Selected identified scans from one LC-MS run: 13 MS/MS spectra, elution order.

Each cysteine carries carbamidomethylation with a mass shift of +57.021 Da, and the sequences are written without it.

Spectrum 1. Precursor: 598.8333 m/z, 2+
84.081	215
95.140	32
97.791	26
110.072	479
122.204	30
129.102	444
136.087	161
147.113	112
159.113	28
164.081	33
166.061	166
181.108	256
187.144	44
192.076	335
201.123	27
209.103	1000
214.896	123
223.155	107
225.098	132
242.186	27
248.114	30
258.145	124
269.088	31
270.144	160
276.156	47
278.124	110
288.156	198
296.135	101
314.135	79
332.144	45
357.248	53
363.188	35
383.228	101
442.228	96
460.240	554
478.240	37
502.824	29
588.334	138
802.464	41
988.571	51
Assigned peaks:
147.113,y1
276.156,y2
363.188,y3
460.240,y4
588.334,y5
802.464,y7
988.571,y9
209.103,b2
296.135,b3
129.102,y1-H2O
258.145,y2-H2O
442.228,y4-H2O
278.124,b3-H2O
478.240,b5-H2O
181.108,a2
201.123,internal VT
225.098,internal HS
242.186,internal IK
270.144,internal SVT-H2O
288.156,internal SVT
314.135,internal PSE
84.081,imm. K-NH3
110.072,imm. H
ID: AHSVTIKPSEK
Conf.: 99%

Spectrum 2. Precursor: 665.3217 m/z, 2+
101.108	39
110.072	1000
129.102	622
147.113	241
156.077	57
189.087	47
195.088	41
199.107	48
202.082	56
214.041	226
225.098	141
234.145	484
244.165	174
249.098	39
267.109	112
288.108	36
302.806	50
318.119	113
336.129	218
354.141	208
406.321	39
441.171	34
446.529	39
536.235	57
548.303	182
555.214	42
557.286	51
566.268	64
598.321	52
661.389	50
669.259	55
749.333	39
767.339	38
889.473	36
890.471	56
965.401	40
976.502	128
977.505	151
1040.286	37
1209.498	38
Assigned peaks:
147.113,y1
234.145,y2
548.303,y6
661.389,y7
889.473,y9
976.502,y10
557.286,y11^2+
354.141,b3
441.171,b4
555.214,b5
669.259,b6
129.102,y1-H2O
336.129,b3-H2O
965.401,b10-H2O
189.087,a2
202.082,internal SN
225.098,internal HS
249.098,internal EH-H2O
267.109,internal EH
101.108,imm. K
110.072,imm. H
977.505,y10 13C
ID: SEHSNNLGGSLSK
Conf.: 99%

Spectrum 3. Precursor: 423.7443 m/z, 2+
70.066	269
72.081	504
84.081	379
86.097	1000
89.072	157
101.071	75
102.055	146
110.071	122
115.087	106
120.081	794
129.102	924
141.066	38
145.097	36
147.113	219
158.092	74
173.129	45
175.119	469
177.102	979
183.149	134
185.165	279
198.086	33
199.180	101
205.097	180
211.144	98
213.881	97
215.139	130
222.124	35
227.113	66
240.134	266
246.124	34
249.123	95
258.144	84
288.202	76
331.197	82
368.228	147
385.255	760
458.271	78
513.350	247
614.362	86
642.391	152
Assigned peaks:
175.119,y1
288.202,y2
385.255,y3
513.350,y4
642.391,y5
205.097,b2
158.092,y1-NH3
368.228,y3-NH3
177.102,a2
183.149,internal PI-CO
211.144,internal PI
240.134,internal EK-H2O
258.144,internal EK
70.066,imm. P
84.081,imm. K-NH3
86.097,imm. L/I
102.055,imm. E
120.081,imm. F
ID: GFEKPIR
Conf.: 98%

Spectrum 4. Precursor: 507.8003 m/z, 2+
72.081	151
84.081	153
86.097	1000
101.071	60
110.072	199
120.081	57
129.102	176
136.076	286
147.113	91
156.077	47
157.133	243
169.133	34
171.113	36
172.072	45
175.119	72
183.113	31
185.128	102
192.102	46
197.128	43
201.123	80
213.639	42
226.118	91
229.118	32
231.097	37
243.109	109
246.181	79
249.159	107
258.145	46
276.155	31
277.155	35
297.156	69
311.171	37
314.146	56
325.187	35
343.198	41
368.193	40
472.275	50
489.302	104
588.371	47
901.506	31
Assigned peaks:
147.113,y1
246.181,y2
489.302,y5
588.371,y6
901.506,y10
185.128,b2
129.102,y1-H2O
472.275,y5-NH3
157.133,a2
171.113,internal AV
172.072,internal GN
243.109,internal AGN
314.146,internal AGNA
343.198,internal VGSV
72.081,imm. V
84.081,imm. K-NH3
86.097,imm. L/I
ID: IAGNAVGSVVK
Conf.: 99%

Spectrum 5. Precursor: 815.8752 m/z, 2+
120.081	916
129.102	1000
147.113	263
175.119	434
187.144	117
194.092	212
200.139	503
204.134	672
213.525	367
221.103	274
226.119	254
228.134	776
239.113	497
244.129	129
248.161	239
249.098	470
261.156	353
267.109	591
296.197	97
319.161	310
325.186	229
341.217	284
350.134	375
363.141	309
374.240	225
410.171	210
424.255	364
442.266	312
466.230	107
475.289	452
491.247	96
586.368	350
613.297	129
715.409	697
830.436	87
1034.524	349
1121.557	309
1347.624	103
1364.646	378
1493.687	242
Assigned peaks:
175.119,y1
586.368,y5
715.409,y6
830.436,y7
1034.524,y9
1121.557,y10
1364.646,y12
1493.687,y13
267.109,b2
1347.624,y12-NH3
249.098,b2-H2O
363.141,b3-H2O
239.113,a2
120.081,imm. F
ID: HENESGFDEGQIIR
Conf.: 99%

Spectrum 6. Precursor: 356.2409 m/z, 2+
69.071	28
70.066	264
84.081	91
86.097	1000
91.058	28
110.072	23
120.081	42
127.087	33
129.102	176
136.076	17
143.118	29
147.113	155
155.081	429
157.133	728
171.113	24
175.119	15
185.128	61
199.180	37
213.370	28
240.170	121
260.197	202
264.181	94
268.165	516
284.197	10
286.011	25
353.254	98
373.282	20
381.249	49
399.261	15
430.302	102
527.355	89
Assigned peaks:
147.113,y1
260.197,y2
373.282,y3
430.302,y4
527.355,y5
264.181,y5^2+
185.128,b2
129.102,y1-H2O
157.133,a2
127.087,internal PG-CO
143.118,internal GI-CO
155.081,internal PG
171.113,internal GI
268.165,internal IPG
284.197,internal GII
381.249,internal IPGI
70.066,imm. P
84.081,imm. K-NH3
86.097,imm. L/I
ID: AIPGIIK
Conf.: 98%

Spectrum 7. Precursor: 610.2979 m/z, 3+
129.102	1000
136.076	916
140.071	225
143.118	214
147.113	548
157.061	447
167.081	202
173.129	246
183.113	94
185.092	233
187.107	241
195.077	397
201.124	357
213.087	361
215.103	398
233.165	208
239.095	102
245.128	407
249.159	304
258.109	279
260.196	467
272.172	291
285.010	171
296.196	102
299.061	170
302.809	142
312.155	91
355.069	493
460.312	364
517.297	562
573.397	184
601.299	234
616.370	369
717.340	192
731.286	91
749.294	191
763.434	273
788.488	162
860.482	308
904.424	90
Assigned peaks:
147.113,y1
260.196,y2
460.312,y4
573.397,y5
788.488,y7
749.294,b7
129.102,y1-H2O
731.286,b7-H2O
136.076,imm. Y
ID: SDSSKDEYESQISLLK
Conf.: 90%

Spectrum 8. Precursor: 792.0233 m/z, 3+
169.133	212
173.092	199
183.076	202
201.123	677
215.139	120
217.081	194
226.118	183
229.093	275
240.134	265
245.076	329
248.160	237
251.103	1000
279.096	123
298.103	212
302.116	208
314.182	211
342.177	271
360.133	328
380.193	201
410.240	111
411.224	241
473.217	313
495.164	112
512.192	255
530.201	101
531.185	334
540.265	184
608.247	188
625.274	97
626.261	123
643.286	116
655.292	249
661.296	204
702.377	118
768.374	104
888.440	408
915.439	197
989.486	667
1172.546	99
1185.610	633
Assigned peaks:
248.160,y2
411.224,y3
540.265,y4
655.292,y5
768.374,y6
915.439,y7
1172.546,y9
183.076,b2-H2O
298.103,b3-H2O
173.092,a2
ID: EADEGTNDIEKEQFLDEYTK
Conf.: 90%

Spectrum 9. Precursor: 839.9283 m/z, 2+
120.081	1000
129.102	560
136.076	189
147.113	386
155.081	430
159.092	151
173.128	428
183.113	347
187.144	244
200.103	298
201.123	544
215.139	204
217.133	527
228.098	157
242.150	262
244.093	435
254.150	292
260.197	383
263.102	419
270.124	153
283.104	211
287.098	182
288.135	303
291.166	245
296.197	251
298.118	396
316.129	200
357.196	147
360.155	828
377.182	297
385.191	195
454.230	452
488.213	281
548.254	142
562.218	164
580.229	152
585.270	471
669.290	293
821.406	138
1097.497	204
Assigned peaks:
147.113,y1
291.166,y3
454.230,y4
585.270,y5
201.123,b2
129.102,y1-H2O
183.113,b2-H2O
296.197,b3-H2O
173.128,a2
254.150,internal PGV
385.191,internal PGVM
548.254,internal PGVMY
136.076,imm. Y
ID: VTLQGNLDPGVMYGSK
Conf.: 90%

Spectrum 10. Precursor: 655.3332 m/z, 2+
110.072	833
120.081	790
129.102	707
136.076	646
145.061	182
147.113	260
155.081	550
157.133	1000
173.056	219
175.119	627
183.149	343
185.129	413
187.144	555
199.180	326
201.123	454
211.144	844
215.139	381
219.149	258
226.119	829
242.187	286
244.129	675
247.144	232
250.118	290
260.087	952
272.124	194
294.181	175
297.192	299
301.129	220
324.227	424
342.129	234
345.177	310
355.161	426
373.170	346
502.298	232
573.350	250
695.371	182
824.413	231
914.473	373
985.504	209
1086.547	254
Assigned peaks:
147.113,y1
695.371,y6
824.413,y7
173.056,b2
272.124,b3
373.170,b4
129.102,y1-H2O
355.161,b4-H2O
145.061,a2
244.129,a3
345.177,a4
120.081,imm. F
ID: DGVTIEFSTNVK
Conf.: 99%

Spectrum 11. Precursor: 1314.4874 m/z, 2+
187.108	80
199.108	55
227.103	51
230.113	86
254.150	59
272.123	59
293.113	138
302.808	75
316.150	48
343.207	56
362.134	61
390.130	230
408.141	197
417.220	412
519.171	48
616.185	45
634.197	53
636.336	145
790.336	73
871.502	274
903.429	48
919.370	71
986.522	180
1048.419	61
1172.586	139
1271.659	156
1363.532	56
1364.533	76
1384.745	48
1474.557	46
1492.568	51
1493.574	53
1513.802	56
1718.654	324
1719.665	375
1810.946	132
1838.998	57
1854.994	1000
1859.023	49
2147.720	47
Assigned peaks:
417.220,y4
790.336,y7
919.370,y8
1048.419,y9
1363.532,y12
1492.568,y13
1718.654,y15
390.130,b3
519.171,b4
634.197,b5
1474.557,y13-H2O
616.185,b5-H2O
362.134,a3
408.141,internal DYE
1364.533,y12 13C
1493.574,y13 13C
1719.665,y15 13C
ID: [-17.0265]-QDYEDFEPEEGEEEEEEDGQGR
Conf.: 90%

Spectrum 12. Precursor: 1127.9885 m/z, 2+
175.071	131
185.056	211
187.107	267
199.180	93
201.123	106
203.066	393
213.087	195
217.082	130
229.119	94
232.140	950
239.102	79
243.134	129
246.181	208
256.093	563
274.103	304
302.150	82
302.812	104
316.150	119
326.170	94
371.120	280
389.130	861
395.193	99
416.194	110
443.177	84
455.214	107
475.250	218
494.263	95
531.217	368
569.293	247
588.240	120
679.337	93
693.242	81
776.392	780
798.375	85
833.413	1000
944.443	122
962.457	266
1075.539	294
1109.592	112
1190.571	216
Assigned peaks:
246.181,y2
475.250,y4
679.337,y6
776.392,y7
833.413,y8
962.457,y9
1075.539,y10
1190.571,y11
203.066,b2
274.103,b3
389.130,b4
944.443,y9-H2O
185.056,b2-H2O
256.093,b3-H2O
371.120,b4-H2O
175.071,a2
201.123,internal VT
217.082,internal TD
229.119,internal DI
243.134,internal IE
302.150,internal PGF
316.150,internal DVT
416.194,internal PGFN
531.217,internal PGFND
ID: DSADVTDETMDIEGPGFNDVK
Conf.: 99%

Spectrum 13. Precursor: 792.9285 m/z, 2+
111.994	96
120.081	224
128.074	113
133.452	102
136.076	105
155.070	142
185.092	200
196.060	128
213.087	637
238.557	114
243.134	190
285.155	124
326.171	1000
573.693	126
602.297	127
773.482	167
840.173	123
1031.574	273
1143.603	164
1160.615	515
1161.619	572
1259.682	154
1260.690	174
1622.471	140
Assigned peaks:
773.482,y7
1031.574,y9
1160.615,y10
1259.682,y11
213.087,b2
326.171,b3
185.092,a2
243.134,internal EL
1161.619,y10 13C
1260.690,y11 13C
ID: DPLVEEELTALLSR
Conf.: 90%

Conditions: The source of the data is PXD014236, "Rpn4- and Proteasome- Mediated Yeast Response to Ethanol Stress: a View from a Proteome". Taxon: Saccharomyces cerevisiae. Sample conditions: medium: YPD. Protease for the digest: trypsin. The instrument in this experiment was Q Exactive HF.